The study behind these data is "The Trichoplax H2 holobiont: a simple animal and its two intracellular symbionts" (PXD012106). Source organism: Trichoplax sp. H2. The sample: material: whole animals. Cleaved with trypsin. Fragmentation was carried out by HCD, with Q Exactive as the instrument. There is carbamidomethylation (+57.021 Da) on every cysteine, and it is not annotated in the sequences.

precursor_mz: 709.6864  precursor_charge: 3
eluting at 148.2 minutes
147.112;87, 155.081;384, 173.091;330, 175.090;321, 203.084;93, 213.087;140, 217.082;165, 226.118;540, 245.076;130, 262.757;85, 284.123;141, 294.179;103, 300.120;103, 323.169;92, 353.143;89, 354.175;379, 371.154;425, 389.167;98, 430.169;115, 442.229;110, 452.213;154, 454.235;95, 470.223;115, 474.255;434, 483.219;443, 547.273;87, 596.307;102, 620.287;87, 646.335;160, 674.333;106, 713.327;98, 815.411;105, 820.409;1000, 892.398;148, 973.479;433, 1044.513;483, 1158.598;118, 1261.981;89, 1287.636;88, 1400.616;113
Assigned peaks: 147.11 = y1, 294.18 = y2, 815.41 = y7, 973.48 = y9, 1044.51 = y10, 820.41 = y15^2, 173.09 = b2, 389.17 = b4, 155.08 = b2-H2O, 284.12 = b3-H2O, 371.15 = b4-H2O, 470.22 = b5-H2O, 217.08 = internal ES, 226.12 = internal PQ, 354.18 = internal PQQ, 442.23 = internal QEIA, 483.22 = internal PQQE
Candidates:
1) ATESVPQQEIASAAANQHFK (fairly high, 90%)
Modifications: none; Chemical formula: C91H143N27O32; Calculated mass: 2126.0392 Da; Intensity explained: 64%; From protein: GrpE protein homolog (TRIADDRAFT_21754, B3RNA7)